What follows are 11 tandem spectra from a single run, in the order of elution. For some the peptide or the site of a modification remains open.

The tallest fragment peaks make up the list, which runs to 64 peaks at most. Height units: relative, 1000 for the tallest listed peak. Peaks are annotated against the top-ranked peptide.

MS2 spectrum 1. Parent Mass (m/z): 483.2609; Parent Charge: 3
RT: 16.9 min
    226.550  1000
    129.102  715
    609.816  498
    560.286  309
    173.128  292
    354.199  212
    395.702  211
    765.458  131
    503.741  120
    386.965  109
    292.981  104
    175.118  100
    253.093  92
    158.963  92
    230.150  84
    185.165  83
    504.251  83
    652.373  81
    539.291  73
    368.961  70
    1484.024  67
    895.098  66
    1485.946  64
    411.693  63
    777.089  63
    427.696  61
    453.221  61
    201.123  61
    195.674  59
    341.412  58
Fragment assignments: y1 at 175.118, y6 2+ at 395.702, y7 2+ at 453.221, y8 2+ at 503.741, y9 2+ at 560.286, y10 2+ at 609.816, b2 at 230.150
Suggested sequence: TKVLTDQMEARR [99%]

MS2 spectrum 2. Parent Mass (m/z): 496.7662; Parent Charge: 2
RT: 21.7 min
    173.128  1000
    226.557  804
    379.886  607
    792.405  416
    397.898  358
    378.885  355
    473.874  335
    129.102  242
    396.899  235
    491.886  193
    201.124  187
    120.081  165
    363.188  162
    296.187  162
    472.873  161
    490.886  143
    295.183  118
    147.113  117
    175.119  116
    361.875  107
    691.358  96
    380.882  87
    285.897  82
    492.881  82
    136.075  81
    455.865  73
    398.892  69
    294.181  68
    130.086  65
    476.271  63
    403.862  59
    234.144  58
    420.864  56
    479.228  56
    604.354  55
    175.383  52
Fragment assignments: y1 at 147.113, y3 at 363.188, y4 at 476.271, y6 at 691.358, y7 at 792.405, b2 at 201.124, y1-H2O at 129.102, y1-NH3 at 130.086, a2 at 173.128
Suggested sequence: SITSQISEK [90%]

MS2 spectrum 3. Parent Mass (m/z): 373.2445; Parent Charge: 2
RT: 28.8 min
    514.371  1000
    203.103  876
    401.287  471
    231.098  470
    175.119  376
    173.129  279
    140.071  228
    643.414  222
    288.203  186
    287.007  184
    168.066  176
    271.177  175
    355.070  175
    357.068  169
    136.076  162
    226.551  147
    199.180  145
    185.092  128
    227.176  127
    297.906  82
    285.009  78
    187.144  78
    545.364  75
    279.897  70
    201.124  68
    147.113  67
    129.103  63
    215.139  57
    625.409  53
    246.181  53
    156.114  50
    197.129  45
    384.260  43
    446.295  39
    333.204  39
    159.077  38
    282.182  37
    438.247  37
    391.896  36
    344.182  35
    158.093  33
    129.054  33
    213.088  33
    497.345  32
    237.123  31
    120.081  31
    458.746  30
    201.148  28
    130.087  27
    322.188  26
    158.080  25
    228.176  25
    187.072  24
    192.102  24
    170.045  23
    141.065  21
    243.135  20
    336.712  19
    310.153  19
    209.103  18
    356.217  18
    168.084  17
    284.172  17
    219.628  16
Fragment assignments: y1 at 147.113, y2 at 246.181, y4 at 446.295, y5 at 545.364, b2 at 201.124, y1-H2O at 129.103, y1-NH3 at 130.087, y4-NH3 2+ at 215.139, b3-H2O at 282.182, a2 at 173.129
Suggested sequence: SLVTVVK [40%]

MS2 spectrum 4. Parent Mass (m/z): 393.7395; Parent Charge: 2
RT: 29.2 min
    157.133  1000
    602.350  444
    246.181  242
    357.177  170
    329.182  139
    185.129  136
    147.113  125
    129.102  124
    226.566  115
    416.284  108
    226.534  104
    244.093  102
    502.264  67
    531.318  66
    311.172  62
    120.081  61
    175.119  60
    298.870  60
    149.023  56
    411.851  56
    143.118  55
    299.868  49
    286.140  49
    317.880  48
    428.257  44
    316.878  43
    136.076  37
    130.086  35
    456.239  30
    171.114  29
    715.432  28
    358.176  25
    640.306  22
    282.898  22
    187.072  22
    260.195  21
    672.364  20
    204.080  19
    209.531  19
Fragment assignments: y1 at 147.113, y2 at 246.181, y4 at 416.284, y5 at 531.318, y6 at 602.350, y7 at 715.432, b2 at 185.129, y1-H2O at 129.102, y1-NH3 at 130.086, a2 at 157.133, int GL-CO at 143.118, int GL at 171.114, int AD at 187.072, int ADG at 244.093, int DGL at 286.140, int IADG at 357.177
Suggested sequence: AIADGLVK [45%] / AIADGIVK [45%]
The I/L forms fit the peaks equally well.

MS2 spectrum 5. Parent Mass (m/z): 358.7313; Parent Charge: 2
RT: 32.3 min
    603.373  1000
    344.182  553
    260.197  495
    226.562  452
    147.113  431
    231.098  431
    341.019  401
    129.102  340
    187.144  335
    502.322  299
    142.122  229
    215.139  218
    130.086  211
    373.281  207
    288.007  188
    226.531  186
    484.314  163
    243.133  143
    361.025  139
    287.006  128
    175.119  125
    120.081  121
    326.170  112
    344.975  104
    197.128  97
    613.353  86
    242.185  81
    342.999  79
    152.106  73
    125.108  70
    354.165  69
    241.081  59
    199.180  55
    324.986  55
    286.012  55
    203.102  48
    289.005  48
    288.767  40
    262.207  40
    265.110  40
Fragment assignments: none
Suggested sequence: unknown

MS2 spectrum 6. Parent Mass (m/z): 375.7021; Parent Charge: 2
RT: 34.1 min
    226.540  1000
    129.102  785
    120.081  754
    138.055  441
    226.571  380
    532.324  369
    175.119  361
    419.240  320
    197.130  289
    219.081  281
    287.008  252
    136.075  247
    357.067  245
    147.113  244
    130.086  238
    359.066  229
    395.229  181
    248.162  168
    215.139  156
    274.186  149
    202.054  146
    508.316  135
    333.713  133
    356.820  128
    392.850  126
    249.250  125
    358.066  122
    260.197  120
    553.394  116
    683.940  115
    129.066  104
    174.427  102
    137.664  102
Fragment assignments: none
Suggested sequence: no peptide assigned

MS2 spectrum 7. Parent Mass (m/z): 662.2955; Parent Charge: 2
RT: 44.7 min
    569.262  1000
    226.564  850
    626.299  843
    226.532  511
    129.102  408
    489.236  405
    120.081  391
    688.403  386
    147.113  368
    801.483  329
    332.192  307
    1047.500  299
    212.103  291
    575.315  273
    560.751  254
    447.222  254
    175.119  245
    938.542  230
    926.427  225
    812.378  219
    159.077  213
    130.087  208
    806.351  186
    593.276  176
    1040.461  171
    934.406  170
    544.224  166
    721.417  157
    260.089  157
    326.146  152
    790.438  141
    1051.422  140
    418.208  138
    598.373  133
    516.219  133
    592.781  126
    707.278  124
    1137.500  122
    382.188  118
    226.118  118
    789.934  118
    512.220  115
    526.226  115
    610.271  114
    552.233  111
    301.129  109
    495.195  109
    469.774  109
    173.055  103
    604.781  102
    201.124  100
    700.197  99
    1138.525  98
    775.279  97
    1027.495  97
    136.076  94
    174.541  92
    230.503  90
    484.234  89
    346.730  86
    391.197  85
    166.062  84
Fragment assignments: none
Suggested sequence: no peptide assigned
Some peaks fit a peptide that may have been co-isolated: DGSFHYVQIHLIKDGGAK, charge 3, m/z 662.35; its peaks: y1 at 147.113, b2 at 173.055, b3 at 260.089, y4 at 332.192, y5 at 447.222, y6 at 575.315, y7 at 688.403, b6 at 707.278, y8 at 801.483, b7 at 806.351, b8 at 934.406, y9 at 938.542

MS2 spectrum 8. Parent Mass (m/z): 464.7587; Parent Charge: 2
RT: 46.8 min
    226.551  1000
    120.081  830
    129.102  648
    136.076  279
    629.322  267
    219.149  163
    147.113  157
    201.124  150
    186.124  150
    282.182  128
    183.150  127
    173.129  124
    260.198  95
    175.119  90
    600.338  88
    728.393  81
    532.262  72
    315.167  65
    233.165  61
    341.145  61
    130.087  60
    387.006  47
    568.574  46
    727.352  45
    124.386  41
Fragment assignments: y1 at 175.119, y4 at 532.262, y5 at 629.322, y5 2+ at 315.167, y6 at 728.393, b2 at 201.124, b3-H2O at 282.182, a2 at 173.129
Suggested sequence: LSVPDIER [80%]

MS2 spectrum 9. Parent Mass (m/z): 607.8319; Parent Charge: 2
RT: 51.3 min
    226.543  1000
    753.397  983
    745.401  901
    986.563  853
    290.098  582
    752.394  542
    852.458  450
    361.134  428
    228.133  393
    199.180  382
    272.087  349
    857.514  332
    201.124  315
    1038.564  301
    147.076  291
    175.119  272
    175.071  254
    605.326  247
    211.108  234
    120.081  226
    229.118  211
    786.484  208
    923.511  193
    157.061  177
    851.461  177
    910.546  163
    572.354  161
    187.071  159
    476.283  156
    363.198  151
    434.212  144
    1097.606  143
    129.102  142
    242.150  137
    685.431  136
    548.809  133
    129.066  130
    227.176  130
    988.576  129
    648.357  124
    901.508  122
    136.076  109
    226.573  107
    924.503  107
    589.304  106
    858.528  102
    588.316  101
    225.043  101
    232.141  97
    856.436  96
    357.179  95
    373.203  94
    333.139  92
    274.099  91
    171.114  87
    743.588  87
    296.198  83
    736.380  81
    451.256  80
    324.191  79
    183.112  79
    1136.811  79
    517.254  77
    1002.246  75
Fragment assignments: y1 at 175.119, y4 at 434.212, y6 at 648.357, y7 at 745.401, y7 2+ at 373.203, y9 at 986.563, b2 at 229.118, y8-NH3 at 856.436, b2-H2O at 211.108, b3-H2O at 324.191, a2 at 201.124, int IAG at 242.150
Suggested sequence: EVLQPTIAGMR [75%]
Likely also present: SSDAVFELSTR, charge 2, m/z 606.30; its peaks: b2 at 175.071, b3 at 290.098, b4 at 361.134, y3 at 363.198, y4 at 476.283, y5 at 605.326, y6 at 752.394, y7 at 851.461

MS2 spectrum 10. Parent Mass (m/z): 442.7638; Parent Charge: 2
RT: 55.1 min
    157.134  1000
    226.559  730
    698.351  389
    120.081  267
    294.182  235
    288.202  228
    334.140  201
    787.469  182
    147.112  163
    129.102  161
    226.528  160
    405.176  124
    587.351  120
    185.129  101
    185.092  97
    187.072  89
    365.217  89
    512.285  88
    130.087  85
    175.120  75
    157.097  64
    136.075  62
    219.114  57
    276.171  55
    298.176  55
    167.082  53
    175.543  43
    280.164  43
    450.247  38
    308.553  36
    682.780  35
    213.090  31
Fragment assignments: y1 at 175.120, y2 at 288.202, y5 at 587.351, y5 2+ at 294.182, b2 at 185.092, b3 at 298.176, b2-H2O at 167.082, b3-H2O at 280.164, a2 at 157.097
Suggested sequence: SPIADLLR [40%] / PVTGLEIR [10%]
The fragments do not clearly separate these candidates.

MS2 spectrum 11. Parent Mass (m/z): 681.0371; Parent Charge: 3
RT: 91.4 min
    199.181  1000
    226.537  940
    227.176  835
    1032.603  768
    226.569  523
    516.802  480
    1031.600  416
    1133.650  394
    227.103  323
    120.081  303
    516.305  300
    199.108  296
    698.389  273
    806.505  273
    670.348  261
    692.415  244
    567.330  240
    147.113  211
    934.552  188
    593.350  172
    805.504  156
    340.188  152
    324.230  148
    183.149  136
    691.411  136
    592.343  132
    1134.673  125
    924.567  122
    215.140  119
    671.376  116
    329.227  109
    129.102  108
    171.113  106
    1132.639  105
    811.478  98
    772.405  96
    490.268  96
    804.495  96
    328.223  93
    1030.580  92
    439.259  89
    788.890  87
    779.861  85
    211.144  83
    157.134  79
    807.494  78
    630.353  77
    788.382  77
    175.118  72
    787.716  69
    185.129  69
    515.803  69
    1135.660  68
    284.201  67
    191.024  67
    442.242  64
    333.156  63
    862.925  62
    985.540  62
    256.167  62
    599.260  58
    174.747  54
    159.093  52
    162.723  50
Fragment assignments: y1 at 175.118, y5 at 630.353, y12 2+ at 670.348, y18 2+ at 985.540, b2 at 185.129, b3 at 256.167, b5 at 490.268, a2 at 157.134
Suggested sequence: ALAAYLVPPEGESLVENLR [45%]

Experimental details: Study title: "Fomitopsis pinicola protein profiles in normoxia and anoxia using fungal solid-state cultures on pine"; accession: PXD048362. The sample was prepared from Fomitopsis pinicola. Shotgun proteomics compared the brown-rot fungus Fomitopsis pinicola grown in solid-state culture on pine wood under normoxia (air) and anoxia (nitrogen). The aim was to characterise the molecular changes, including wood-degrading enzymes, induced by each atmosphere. Enzyme: trypsin. Note that the instrument was Orbitrap Exploris 480.